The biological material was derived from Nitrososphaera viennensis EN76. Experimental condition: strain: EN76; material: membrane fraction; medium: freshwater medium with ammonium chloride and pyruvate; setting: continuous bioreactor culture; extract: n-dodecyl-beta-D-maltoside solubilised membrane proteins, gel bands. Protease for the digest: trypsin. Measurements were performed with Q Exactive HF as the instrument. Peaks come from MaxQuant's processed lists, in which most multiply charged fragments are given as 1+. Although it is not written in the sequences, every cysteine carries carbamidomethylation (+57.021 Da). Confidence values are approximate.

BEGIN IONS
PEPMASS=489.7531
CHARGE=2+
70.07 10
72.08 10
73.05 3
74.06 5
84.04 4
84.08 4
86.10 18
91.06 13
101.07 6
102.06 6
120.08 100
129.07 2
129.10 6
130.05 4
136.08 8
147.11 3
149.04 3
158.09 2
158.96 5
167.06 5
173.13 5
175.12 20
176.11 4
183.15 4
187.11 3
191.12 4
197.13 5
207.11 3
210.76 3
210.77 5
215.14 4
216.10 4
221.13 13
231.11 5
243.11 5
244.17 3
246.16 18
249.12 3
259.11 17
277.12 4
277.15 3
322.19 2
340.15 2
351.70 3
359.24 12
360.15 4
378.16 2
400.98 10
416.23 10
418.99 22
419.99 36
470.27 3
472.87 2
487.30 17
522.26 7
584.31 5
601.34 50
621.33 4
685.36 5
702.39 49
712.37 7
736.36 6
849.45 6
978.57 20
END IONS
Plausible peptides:
#1 ELQVNGYR, probability 75%
Assigned peaks: 72.08 -> immonium V, 84.04 -> immonium E-18, 86.10 -> immonium L/I, 101.07 -> immonium Q, 102.06 -> a1, 136.08 -> immonium Y, 158.09 -> y1-17, 175.12 -> y1, 215.14 -> a2, 470.27 -> b4, 584.31 -> b5, 736.36 -> y6, 849.45 -> y7